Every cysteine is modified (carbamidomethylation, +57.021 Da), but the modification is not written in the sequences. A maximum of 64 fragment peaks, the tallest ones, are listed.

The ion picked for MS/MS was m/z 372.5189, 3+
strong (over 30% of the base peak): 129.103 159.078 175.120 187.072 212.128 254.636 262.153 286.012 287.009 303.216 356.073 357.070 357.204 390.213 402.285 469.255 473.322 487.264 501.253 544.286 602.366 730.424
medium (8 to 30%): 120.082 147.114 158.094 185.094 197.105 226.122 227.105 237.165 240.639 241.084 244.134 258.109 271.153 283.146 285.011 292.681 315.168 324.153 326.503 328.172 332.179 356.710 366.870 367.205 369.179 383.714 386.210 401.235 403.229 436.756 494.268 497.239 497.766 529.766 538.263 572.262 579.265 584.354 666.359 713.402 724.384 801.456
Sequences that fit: {"GGGRPM(ox)GPQSR": 0.99}
Modifications: oxidation on M6
Calculated monoisotopic mass: 1114.5302 Da
Cleavages seen: 8 of 10
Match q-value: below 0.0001
Measured neutral mass: 1114.535 Da
Marked peaks:
m/z 158.094: y1-NH3
m/z 175.120: y1
m/z 244.134: y4²⁺
m/z 262.153: y2
m/z 271.153: internal GGR
m/z 328.172: b4
m/z 390.213: y3
m/z 469.255: y4-H2O
m/z 487.264: y4
m/z 497.766: y10-CH4SO²⁺
m/z 501.253: y9²⁺
m/z 529.766: y10²⁺
m/z 544.286: y5
m/z 572.262: b6

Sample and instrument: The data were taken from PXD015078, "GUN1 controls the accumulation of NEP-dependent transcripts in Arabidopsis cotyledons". The sample originates from Arabidopsis thaliana. The sample: strain: Col-0; genotype: wild type; material: seedlings (cotyledons); treatment: lincomycin; time: 6 days after sowing; extract: soluble protein fraction. The peptides come from proteins digested with trypsin. MS used: Q Exactive.